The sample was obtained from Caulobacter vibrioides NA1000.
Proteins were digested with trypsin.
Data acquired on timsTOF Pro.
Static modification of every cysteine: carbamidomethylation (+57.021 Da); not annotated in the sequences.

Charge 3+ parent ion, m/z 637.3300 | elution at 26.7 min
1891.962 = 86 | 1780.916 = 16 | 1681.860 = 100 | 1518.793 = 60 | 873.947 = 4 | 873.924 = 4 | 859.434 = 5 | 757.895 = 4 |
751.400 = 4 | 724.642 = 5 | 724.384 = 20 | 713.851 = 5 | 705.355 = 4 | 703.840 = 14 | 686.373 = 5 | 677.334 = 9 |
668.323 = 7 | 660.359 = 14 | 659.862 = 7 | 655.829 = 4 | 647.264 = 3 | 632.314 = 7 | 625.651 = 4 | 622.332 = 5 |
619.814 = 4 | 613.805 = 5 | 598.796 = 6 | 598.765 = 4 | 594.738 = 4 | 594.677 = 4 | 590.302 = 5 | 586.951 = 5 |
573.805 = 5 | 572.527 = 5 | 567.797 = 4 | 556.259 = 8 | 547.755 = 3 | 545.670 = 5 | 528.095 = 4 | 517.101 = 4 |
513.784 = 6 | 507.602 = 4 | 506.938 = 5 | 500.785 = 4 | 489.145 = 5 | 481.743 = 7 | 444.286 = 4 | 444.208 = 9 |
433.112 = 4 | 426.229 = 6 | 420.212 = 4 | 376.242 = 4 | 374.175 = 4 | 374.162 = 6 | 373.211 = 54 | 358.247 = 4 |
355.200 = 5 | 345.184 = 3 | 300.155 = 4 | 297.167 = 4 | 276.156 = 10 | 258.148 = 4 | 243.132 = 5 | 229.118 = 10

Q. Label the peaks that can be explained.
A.
m/z 1681.860: y14
m/z 1518.793: y13
m/z 373.211: y3
m/z 724.384: y12^2+
m/z 1780.916: y15
m/z 703.840: b12-H2O^2+
m/z 229.118: b2
m/z 276.156: y2
m/z 677.334: b11^2+
m/z 556.259: b9^2+
m/z 668.323: b11-H2O^2+
m/z 659.862: y11^2+
m/z 686.373: y6
m/z 243.132: int. EL
m/z 506.938: y13^3+
m/z 355.200: y3-H2O
m/z 374.175: b3-H2O
m/z 258.148: y2-H2O
m/z 873.924: b15-NH3^2+
m/z 547.755: b9-NH3^2+

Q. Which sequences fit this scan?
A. EVYAEHRPELEAIPEK
ID confidence: 0.99
Also possible: none in contention